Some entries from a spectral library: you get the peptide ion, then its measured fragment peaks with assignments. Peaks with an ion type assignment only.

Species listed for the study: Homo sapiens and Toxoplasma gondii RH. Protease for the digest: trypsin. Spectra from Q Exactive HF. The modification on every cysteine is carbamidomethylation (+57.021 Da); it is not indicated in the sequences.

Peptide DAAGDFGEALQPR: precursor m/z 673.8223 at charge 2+
120.081   39 Imm-F
159.077   50 a2
175.119   59 y1
187.072   96 b2
244.093   39 int. AGD
255.146   34 y2-NH3
258.110   43 b3
272.172   97 y2
400.231   75 y3
430.160   20 b5
513.317   99 y4
559.218   26 b6-H2O
577.225   21 b6
584.354   285 y5
713.394   168 y6
770.417   1000 y7
917.486   909 y8
1032.514   382 y9
1071.532   58 y10-H2O
1089.531   932 y10
1160.568   274 y11
How sure: secure, 99%

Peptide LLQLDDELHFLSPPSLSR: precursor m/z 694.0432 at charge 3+
110.072   60 Imm-H
120.081   118 Imm-F
175.119   75 y1
199.181   94 a2
201.124   34 int. LS
227.176   63 b2
242.150   43 int. LQ
355.237   42 b3
360.105   31 int. DDE
398.218   32 int. LHF
559.322   201 y5
570.814   143 y10^2
639.340   60 y6-NH3
656.378   750 y6
743.405   787 y7
806.894   160 y14^2
856.493   741 y8
918.469   498 y16-H2O^2
1003.556   1000 y9
1140.613   760 y10
How sure: secure, 99%